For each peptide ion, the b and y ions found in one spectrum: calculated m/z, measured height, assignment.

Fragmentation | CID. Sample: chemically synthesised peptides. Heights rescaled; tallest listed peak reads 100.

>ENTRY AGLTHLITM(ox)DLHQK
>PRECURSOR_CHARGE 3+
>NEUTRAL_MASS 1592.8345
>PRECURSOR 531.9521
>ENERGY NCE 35
  Ion m/z      RA % Annotation
=============================
  206.619         2      y3++
  240.632         3      b5++
  242.150         8        b3
  263.161         8      y4++
  275.171        14        y2
  297.174         1      b6++
  320.674         1      y5++
  343.198         6        b4
  353.716         3      b7++
  394.192        11      y6++
  404.240         4      b8++
  412.230        19        y3
  444.716        33      y7++
  477.758         5      b9++
  480.257         8        b5
  501.258        12      y8++
  535.271         1     b10++
  557.800        16      y9++
  593.341        12        b6
  626.329        55     y10++
  640.341        20        y5
  676.853       100     y11++
  706.425        27        b7
  724.372        31     b13++
  733.395        60     y12++
  761.906        46     y13++
  787.377        12        y6
  807.472         7        b8
  888.424        12        y7
  954.508         1        b9
 1001.508         4        y8
 1069.535         6       b10
 1114.593         2        y9
 1182.619         4       b11
 1319.678         1       b12

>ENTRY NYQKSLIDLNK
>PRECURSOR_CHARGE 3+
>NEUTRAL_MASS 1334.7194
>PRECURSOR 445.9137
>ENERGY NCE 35
  Ion m/z      RA % Annotation
=============================
  147.113         1        y1
  187.624         1      y3++
  245.137         2      y4++
  261.156         3        y2
  278.114        17        b2
  301.679        26      y5++
  311.153         2      b5++
  358.221        11      y6++
  367.695        17      b6++
  374.240        10        y3
  401.737         8      y7++
  406.172         4        b3
  424.237        23      b7++
  465.785         9      y8++
  481.751         6      b8++
  489.267        65        y4
  529.814       100      y9++
  534.267         2        b4
  538.293         2      b9++
  595.314         3     b10++
  602.351        50        y5
  611.346        25     y10++
  621.299         6        b5
  715.435         3        y6
  734.383        21        b6
  802.467         2        y7
  847.467         1        b7
  930.562         1        y8
  962.494         1        b8

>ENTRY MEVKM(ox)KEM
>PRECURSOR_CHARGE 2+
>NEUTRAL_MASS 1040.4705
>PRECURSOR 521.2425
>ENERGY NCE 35
  Ion m/z      RA % Annotation
=============================
  150.058         3        y1
  261.090        37        b2
  279.101         7        y2
  318.148         1      b5++
  360.159         5        b3
  382.196         9      b6++
  391.201        13      y6++
  407.196        15        y3
  446.717       100      b7++
  455.722        38      y7++
  488.254         9        b4
  554.231         5        y4
  635.289        16        b5
  682.326         5        y5
  763.384        33        b6
  781.395         7        y6
  892.427         7        b7
  910.437        10        y7

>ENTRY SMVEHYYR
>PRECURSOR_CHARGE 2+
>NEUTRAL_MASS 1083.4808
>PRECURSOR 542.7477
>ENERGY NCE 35
  Ion m/z      RA % Annotation
=============================
  175.119         4        y1
  219.080        26        b2
  318.148        11        b3
  319.656        21      y4++
  338.182        18        y2
  374.160         1      b6++
  384.177         8      y5++
  433.711       100      y6++
  447.191         6        b4
  455.692         1      b7++
  499.232        19      y7++
  501.246        38        y3
  584.250        13        b5
  638.305        63        y4
  747.313        13        b6
  767.347        79        y5
  866.416        53        y6
  910.376         8        b7
  997.456         1        y7

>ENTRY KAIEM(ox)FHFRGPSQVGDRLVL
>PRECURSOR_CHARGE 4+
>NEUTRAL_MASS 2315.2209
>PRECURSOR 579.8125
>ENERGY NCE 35
  Ion m/z      RA % Annotation
=============================
  157.115         1      b3++
  200.139         1        b2
  231.170         2        y2
  295.154         1      b5++
  313.223         1        b3
  336.706         1      y6++
  344.254         1        y3
  386.240         3      y7++
  437.218         3      b7++
  442.266         4        b4
  444.229         1    b11+++
  450.269         2      y8++
  473.240         4    b12+++
  500.355        18        y4
  510.752        49      b8++
  515.926        39    b13+++
  527.627        15    y14+++
  542.311         9     y10++
  548.949        23    b14+++
  567.956        23    b15+++
  589.301         1        b5
  606.298         4    b16+++
  615.382        10        y5
  617.313         4     b10++
  625.661        14    y16+++
  648.873         9     y12++
  658.332         7    b17+++
  668.676        16    y17+++
  672.404        75        y6
  696.027        15    b18+++
  706.370        73    y18+++
  709.356        35     b12++
  722.407        32     y13++
  729.049        50    b19+++
  730.049       100    y19+++
  736.370         4        b6
  771.472        27        y7
  773.385        49     b13++
  790.936        18     y14++
  822.919         3     b14++
  851.430         1     b15++
  864.471         5     y15++
  873.429         1        b7
  899.531         2        y8
  908.944         1     b16++
  937.988         2     y16++
  986.563         1        y9
 1002.510         4     y17++
 1020.497         1        b8
 1043.536         1     b18++
 1083.616         1       y10
 1094.570         1     y19++
 1140.637         1       y11
 1417.704         1       b12

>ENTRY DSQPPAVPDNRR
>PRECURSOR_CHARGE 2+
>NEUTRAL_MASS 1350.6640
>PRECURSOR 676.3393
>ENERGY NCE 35
  Ion m/z      RA % Annotation
=============================
  331.125         1        b3
  331.220         1        y2
  378.709         1      y6++
  414.228         1      y7++
  428.178         2        b4
  445.263        10        y3
  462.754         1      y8++
  511.281        22      y9++
  525.230         1        b5
  560.290         1        y4
  575.310         2     y10++
  589.283         1     b11++
  596.267         1        b6
  618.826       100     y11++
  657.343         5        y5
  695.336         4        b7
  756.411         1        y6
  792.389         1        b8
  827.448         1        y7
  907.416         4        b9
  924.501         1        y8
 1021.458         2       b10
 1021.554         2        y9
 1149.612         1       y10
 1177.560         1       b11
 1236.644         1       y11